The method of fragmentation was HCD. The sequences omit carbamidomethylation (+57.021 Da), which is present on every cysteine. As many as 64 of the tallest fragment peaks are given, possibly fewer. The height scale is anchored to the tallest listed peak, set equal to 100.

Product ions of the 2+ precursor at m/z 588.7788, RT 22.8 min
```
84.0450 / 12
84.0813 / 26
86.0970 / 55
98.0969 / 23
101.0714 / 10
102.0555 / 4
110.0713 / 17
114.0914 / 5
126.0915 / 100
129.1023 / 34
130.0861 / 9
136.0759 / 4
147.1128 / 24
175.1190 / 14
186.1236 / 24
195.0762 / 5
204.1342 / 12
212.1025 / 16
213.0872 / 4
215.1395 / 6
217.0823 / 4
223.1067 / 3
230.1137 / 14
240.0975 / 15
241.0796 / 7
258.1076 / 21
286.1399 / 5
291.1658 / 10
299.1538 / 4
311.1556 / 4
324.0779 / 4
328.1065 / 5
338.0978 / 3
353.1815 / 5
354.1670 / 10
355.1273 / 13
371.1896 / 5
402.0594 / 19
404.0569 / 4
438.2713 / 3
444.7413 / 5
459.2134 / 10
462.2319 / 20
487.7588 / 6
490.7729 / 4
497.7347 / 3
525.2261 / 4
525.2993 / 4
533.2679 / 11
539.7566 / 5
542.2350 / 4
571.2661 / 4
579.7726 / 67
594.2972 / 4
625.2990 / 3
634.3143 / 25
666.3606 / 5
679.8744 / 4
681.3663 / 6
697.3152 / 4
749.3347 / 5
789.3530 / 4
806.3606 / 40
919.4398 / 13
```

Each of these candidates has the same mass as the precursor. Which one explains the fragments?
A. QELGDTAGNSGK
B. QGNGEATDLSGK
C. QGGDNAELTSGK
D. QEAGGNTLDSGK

A - QELGDTAGNSGK. A count of matched b and y ions gives 11 for A, 3 for B, 3 for C and 5 for D.

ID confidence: 99%
Fragment ions:
84.0450  imm(E-H2O)
84.0813  imm(K-NH3)
86.0970  imm(L/I)
101.0714  a1
102.0555  imm(E)
129.1023  y1-H2O
130.0861  y1-NH3
147.1128  y1
186.1236  y2-H2O
204.1342  y2
217.0823  int. DT
230.1137  a2
240.0975  b2-H2O
241.0796  b2-NH3
258.1076  b2
286.1399  int. LGD
291.1658  y3
353.1815  b3-H2O
354.1670  b3-NH3
371.1896  b3
462.2319  y5
525.2261  b5-H2O
533.2679  y6
579.7726  precursor-H2O²⁺
634.3143  y7
697.3152  b7-H2O
749.3347  y8
806.3606  y9
919.4398  y10